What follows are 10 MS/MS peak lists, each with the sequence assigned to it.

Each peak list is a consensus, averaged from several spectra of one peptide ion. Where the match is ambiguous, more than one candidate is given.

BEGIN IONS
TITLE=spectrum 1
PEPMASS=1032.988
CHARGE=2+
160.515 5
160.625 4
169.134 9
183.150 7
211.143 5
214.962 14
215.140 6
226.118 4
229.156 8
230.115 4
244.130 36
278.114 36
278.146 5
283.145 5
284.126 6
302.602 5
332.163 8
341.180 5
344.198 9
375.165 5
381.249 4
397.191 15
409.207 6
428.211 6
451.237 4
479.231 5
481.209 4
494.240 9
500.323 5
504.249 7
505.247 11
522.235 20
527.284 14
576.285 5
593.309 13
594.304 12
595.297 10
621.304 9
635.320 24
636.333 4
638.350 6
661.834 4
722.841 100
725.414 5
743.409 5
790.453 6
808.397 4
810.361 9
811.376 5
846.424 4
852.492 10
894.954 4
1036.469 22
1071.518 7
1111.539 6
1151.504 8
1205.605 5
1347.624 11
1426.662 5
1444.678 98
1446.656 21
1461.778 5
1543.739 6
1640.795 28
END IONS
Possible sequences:
1. GGYFPVPPVDSAQDIRSEM 99%
Theoretical neutral mass: 2063.9622 Da
Explained intensity: 54%
Backbone bonds with an ion: 9 of 18
Species: Escherichia coli
Assigned peaks:
y5	635.320
y9	1036.469
y10	1151.504
y12	1347.624
y13	1444.678
y13++	722.841
y15	1640.795
b3	278.114
b5	522.235
b6	621.304
b15	1543.739
y13-H2O	1426.662
a5	494.240
a6	593.309
int FPV	344.198
int PPVD	409.207
int AQDI	428.211
y5 M+1	636.333

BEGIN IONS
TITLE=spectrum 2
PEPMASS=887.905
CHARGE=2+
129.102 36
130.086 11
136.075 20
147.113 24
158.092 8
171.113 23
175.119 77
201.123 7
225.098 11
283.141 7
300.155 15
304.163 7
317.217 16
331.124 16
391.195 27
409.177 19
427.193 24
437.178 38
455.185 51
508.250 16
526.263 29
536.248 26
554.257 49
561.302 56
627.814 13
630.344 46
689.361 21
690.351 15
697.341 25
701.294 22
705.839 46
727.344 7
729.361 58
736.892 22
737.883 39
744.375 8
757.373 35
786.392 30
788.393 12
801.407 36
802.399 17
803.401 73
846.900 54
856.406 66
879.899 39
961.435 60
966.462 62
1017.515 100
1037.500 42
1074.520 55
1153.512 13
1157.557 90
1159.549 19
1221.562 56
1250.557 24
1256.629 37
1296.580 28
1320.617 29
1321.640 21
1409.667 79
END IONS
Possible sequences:
1. ETSHVM[+15.9949]LC[+57.0215]GNPQMVR 99%
Theoretical neutral mass: 1773.7960 Da
Explained intensity: 43%
Backbone bonds with an ion: 9 of 14
Species: Escherichia coli
Assigned peaks:
y1	175.119
y5	630.344
y6	744.375
y7	801.407
y8	961.435
y9	1074.520
y10	1221.562
y11	1320.617
y12++	729.361
b4	455.185
b5	554.257
b6	701.294
y1-NH3	158.092
y6-NH3	727.344
y10-CH4SO	1157.557
y11-CH4SO	1256.629
y12-CH4SO++	697.341
b4-H2O	437.178
b5-H2O	536.248
a4	427.193
a5	526.263
y7 M+1	802.399
y11 M+1	1321.640

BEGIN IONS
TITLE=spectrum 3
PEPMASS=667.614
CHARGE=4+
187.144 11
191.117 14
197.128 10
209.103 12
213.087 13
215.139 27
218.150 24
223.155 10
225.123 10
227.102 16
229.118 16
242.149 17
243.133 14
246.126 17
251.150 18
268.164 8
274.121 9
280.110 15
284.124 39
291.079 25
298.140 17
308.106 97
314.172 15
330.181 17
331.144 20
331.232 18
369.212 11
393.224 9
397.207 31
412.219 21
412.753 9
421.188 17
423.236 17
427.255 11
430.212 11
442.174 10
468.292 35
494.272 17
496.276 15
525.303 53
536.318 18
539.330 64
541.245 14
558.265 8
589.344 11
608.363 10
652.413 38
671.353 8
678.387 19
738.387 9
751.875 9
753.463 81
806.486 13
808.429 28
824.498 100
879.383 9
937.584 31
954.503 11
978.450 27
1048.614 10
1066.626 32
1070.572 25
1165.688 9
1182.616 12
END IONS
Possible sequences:
1. FC[+57.0215]IQC[+57.0215]GLVKPDALVEIATIAHIAK 99%
Theoretical neutral mass: 2666.4288 Da
Explained intensity: 77%
Backbone bonds with an ion: 14 of 23
Species: Escherichia coli
Assigned peaks:
y2	218.150
y3	331.232
y4	468.292
y5	539.330
y6	652.413
y7	753.463
y8	824.498
y8++	412.753
y9	937.584
y10	1066.626
y11	1165.688
b2	308.106
b3	421.188
b7	879.383
b8	978.450
b13++	751.875
y8-H2O	806.486
y10-H2O	1048.614
y10-NH3++	525.303
a2	280.110
int TI-CO	187.144
int TI-H2O	197.128
int AH	209.103
int PD	213.087
int TI	215.139
int HI-CO	223.155
int EI-H2O	225.123
int VE	229.118
int IQ	242.149
int EI	243.133
int C[+57.0215]I-CO	246.126
int HI	251.150
int C[+57.0215]I	274.121
int PDA	284.124
int EIA	314.172
int C[+57.0215]GL	331.144
int AHIA	393.224
int PDAL	397.207
int KPDA	412.219
int TIAH	423.236
int C[+57.0215]GLV	430.212
int PDALV	496.276

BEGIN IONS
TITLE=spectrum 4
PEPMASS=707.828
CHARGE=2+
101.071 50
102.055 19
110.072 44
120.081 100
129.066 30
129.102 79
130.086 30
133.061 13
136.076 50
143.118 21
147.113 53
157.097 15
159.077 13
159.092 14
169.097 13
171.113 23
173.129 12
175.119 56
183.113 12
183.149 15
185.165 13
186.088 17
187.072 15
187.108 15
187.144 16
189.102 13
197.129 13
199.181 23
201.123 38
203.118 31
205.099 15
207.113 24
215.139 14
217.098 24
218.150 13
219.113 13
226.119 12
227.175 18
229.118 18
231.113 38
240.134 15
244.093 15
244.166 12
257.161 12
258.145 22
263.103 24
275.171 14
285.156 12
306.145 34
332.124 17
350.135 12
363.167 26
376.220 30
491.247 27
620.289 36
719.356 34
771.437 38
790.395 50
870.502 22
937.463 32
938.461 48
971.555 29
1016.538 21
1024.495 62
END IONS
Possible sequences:
1. GAN[+0.9840]FSFAVEDTQK 99%
Theoretical neutral mass: 1413.6412 Da
Explained intensity: 45%
Backbone bonds with an ion: 11 of 12
Species: Escherichia coli
Assigned peaks:
y1	147.113
y2	275.171
y3	376.220
y4	491.247
y5	620.289
y6	719.356
y7	790.395
y8	937.463
y9	1024.495
b2	129.066
b3	244.093
y1-H2O	129.102
y1-NH3	130.086
y2-H2O	257.161
y2-NH3	258.145
a2	101.071
int SFA	306.145
int N[+0.9840]FS-H2O	332.124
int N[+0.9840]FS	350.135
imm E	102.055
imm F	120.081

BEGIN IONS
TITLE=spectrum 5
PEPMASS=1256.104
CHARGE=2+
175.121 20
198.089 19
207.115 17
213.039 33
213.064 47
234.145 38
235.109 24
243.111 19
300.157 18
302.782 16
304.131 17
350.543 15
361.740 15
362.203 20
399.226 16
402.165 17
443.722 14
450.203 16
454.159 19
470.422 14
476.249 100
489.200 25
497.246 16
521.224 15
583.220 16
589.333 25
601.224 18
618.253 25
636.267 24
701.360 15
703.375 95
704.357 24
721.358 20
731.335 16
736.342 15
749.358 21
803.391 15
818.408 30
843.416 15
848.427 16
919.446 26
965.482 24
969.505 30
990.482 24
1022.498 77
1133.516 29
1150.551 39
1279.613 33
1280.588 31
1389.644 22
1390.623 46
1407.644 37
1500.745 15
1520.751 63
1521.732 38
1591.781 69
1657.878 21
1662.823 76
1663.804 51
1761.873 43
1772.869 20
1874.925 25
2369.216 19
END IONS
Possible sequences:
1. FSSQGEIVAALQ[+0.9840]EQGFDNINQSK 98%
Theoretical neutral mass: 2510.1925 Da
Explained intensity: 54%
Backbone bonds with an ion: 17 of 22
Species: Escherichia coli
Assigned peaks:
y2	234.145
y3	362.203
y4	476.249
y5	589.333
y6	703.375
y7	818.408
y8	965.482
y9	1022.498
y10	1150.551
y11	1279.613
y13	1521.732
y15	1663.804
b2	235.109
b4	450.203
b6	636.267
b7	749.358
b8	848.427
b9	919.446
b10	990.482
y10-NH3	1133.516
y12-H2O	1390.623
b3-H2O	304.131
b5-H2O	489.200
b6-H2O	618.253
b7-H2O	731.335
a2	207.115
a7	721.358
int NQ	243.111
int GEI	300.157
int GEIV	399.226
int SQGE	402.165

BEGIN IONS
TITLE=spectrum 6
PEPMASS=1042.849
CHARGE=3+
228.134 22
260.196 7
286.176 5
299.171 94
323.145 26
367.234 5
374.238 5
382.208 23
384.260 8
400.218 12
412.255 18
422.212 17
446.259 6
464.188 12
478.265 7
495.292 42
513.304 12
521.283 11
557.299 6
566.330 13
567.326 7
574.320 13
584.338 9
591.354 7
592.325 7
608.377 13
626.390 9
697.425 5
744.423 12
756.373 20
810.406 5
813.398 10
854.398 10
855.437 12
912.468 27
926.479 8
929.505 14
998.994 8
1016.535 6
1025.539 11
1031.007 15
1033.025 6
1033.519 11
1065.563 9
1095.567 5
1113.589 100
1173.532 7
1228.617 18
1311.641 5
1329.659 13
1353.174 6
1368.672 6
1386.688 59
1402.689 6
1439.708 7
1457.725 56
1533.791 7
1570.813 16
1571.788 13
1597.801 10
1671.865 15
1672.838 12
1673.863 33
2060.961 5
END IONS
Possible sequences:
1. GHQVVASSSLVPHN[+0.9840]DPTLLFTNAGM[+15.9949]NQFK 85%
Theoretical neutral mass: 3125.5240 Da
Explained intensity: 18%
Backbone bonds with an ion: 7 of 28
Species: Escherichia coli
Assigned peaks:
y10	1173.532
y14	1597.801
y26++	1402.689
b3	323.145
b4	422.212
b5	521.283
b6	592.325
b11	1065.563
y14-CH4SO	1533.791
y27-H2O++	1457.725
b15-H2O++	756.373
int LLF	374.238

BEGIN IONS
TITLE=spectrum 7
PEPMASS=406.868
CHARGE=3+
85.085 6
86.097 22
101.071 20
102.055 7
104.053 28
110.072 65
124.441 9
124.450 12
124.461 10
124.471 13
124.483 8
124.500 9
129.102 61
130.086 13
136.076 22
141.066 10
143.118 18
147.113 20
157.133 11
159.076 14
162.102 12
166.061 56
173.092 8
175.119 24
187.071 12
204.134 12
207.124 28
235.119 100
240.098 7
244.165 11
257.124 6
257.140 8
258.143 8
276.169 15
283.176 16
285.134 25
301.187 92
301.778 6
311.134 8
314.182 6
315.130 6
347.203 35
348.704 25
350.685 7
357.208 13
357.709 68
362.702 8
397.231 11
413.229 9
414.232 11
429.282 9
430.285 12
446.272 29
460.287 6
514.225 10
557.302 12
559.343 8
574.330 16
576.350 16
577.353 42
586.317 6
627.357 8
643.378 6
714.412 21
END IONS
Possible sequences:
1. GEQQAMQVATR 99%
Theoretical neutral mass: 1217.5823 Da
Explained intensity: 19%
Backbone bonds with an ion: 8 of 10
Species: Escherichia coli
Assigned peaks:
y1	175.119
y2	276.169
y3	347.203
y4	446.272
y5	574.330
b2	187.071
b3	315.130
b5	514.225
y5-NH3	557.302
a2	159.076
imm Q	101.071
imm E	102.055
imm M	104.053

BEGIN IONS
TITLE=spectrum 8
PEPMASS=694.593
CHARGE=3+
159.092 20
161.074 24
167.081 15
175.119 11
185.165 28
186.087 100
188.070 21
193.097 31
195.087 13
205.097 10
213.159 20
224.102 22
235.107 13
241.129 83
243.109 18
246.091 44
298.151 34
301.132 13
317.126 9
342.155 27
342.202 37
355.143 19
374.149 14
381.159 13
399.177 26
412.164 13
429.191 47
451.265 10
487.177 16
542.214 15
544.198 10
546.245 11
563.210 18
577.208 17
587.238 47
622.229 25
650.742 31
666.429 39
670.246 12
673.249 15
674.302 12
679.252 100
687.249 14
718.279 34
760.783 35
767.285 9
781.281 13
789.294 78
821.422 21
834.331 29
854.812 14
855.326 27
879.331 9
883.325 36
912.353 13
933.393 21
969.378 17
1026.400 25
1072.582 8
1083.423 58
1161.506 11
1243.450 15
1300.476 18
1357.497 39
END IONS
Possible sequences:
1. GAGMGMGYGGC[+57.0215]GGGGHMGMGHW 99%
Theoretical neutral mass: 2080.7583 Da
Explained intensity: 56%
Backbone bonds with an ion: 17 of 21
Species: Escherichia coli
Assigned peaks:
y1	205.097
y2	342.155
y3	399.177
y5	587.238
y6	718.279
y8	912.353
y9	969.378
y10	1026.400
y11	1083.423
y11++	542.214
y12	1243.450
y12++	622.229
y13	1300.476
y13++	650.742
y14	1357.497
y14++	679.252
y15++	760.783
y16++	789.294
y17++	854.812
y18++	883.325
b3	186.087
b4	317.126
b5	374.149
b6-H2O	487.177
b7-H2O	544.198
int GH	195.087
int GMG	246.091
imm W	159.092
y17++ M+1	855.326

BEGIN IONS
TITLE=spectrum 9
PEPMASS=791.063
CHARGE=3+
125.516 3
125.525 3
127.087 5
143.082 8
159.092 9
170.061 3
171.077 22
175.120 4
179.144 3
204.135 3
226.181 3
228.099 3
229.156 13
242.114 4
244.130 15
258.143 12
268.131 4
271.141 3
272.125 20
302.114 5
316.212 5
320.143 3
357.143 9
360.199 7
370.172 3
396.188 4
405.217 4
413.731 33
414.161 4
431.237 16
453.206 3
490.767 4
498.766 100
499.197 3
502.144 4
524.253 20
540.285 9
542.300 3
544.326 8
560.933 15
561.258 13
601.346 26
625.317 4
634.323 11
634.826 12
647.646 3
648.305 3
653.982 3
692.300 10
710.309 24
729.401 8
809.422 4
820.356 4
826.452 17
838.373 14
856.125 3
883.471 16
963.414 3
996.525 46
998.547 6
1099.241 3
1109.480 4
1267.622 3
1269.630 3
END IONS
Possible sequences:
1. GEKGAPGADGPAGAPGTPGPQGIAGQR 90%
Theoretical neutral mass: 2370.1676 Da
Explained intensity: 28%
Backbone bonds with an ion: 10 of 26
Assigned peaks:
y1	175.120
y3	360.199
y4	431.237
y5	544.326
y6	601.346
y7	729.401
y8	826.452
y8++	413.731
y9	883.471
y10++	490.767
b6	540.285
y8-NH3	809.422
y8-NH3++	405.217
b13-H2O++	524.253

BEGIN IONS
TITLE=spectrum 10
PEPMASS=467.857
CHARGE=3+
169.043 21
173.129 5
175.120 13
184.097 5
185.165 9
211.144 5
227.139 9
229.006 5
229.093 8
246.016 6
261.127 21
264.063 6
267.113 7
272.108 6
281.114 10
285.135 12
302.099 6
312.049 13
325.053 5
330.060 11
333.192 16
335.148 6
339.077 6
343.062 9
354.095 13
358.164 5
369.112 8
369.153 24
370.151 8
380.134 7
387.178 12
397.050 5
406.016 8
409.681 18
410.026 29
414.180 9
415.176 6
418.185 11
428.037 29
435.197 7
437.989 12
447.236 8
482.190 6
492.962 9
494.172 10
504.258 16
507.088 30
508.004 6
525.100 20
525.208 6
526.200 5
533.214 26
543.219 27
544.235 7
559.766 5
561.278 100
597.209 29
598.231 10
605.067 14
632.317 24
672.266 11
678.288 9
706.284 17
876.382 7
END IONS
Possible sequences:
1. FHEEYVDM[+15.9949]C[+57.0215]R 99%
Theoretical neutral mass: 1400.5489 Da
Explained intensity: 21%
Backbone bonds with an ion: 8 of 9
Species: Escherichia coli
Assigned peaks:
y1	175.120
y2	335.148
y3	482.190
y4	597.209
b2	285.135
b3	414.180
b4	543.219
b4++	272.108
b5	706.284
y3-CH4SO	418.185
y4-CH4SO	533.214
y5-H2O	678.288
b4-H2O	525.208

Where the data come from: The biological material was derived from Escherichia coli. Note that fragmentation was by HCD.